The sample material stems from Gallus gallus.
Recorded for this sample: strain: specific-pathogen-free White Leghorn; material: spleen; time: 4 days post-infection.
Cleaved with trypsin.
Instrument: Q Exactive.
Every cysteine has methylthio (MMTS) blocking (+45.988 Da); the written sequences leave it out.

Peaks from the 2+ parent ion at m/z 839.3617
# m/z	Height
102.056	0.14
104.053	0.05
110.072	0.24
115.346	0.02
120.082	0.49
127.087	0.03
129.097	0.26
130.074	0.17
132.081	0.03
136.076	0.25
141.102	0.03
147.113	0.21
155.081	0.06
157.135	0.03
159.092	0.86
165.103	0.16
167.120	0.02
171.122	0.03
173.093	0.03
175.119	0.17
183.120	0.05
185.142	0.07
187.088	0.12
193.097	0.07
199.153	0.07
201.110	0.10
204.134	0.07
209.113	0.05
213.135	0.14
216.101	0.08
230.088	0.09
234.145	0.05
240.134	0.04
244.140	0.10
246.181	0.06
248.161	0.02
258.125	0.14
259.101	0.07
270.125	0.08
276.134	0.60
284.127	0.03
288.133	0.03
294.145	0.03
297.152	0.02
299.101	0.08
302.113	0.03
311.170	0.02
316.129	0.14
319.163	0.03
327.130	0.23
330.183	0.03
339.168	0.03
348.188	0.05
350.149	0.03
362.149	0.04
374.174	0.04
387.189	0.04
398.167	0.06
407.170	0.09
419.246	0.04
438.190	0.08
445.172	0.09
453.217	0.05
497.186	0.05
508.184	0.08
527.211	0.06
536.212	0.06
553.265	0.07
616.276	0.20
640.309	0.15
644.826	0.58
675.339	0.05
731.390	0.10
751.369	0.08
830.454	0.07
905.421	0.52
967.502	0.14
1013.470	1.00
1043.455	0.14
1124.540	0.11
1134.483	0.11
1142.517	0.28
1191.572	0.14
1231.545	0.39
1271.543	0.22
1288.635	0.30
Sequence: GYWEEPFESYNTR
Estimated probability: 99%
Other possibilities: none
Modified residues: none | Formula: C77H100N18O25 | Monoisotopic mass: 1676.7107 Da | Precursor mass error: -1.1 ppm | Intensity explained: 35% | Cleavages seen: 6 of 12 | From protein: Serpin family A member 1 (SPIA1, A0A8V0Z1E6) | Residues: 218-230 | Species: Gallus gallus | Neutral mass: 1676.709 Da | Order not fixed by the main ion series: G1-W3, P6-E8, Y10-T12
Peak annotations:
mz,ion
102.056,immonium E
120.082,immonium F
136.076,immonium Y
159.092,immonium W
175.119,y1
193.097,a2
374.174,internal EPF
407.170,b3
445.172,internal WEE
527.211,internal FESY
536.212,b4
553.265,y4
640.309,y5
1013.470,y8
1142.517,y9
1271.543,y10